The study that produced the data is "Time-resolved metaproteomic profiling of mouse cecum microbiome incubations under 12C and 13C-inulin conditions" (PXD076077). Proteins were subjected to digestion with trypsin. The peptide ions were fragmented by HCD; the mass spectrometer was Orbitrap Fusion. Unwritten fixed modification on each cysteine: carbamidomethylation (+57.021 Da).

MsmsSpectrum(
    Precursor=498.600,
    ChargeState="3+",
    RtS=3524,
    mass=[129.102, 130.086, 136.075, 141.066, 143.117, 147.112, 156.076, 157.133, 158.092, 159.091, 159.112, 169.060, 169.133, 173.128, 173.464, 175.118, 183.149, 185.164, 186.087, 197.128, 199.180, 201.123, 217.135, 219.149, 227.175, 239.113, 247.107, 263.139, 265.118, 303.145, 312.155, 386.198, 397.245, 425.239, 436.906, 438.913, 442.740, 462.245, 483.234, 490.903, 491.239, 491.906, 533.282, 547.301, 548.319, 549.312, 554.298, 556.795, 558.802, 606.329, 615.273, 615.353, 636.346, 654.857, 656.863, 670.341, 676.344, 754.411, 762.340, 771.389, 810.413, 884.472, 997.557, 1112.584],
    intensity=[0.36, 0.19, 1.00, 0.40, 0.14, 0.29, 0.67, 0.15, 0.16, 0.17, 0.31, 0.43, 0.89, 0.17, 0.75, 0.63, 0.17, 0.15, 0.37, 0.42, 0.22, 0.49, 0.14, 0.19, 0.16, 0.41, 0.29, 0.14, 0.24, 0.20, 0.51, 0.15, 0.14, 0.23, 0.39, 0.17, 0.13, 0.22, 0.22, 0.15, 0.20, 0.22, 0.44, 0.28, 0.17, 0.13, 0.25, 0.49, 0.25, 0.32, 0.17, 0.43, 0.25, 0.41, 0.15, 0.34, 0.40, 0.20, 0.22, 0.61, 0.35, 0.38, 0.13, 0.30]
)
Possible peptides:
1. ANPVDILTHATWR (99%)
Formula: C67H104N20O19 | Cleavages seen: 10 of 12 | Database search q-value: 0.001 | Precursor neutral mass: 1492.778 Da | Cleavage: one end was not made by the enzyme | Residues the ladder does not order: A1-N2, T11-W12
Peak identities: 158.092 [a2+], 159.091 [Imm-W], 169.060 [b2-NH3+], 175.118 [y1+], 186.087 [b2+], 312.155 [internal-PVD], 386.198 [y6++], 425.239 [internal-PVDI], 436.906 [y11+++], 442.740 [y7++], 462.245 [y3+], 533.282 [y4+], 556.795 [y9++], 606.329 [y10++], 654.857 [y11++], 670.341 [y5+], 771.389 [y6+], 884.472 [y7+], 997.557 [y8+], 1112.584 [y9+]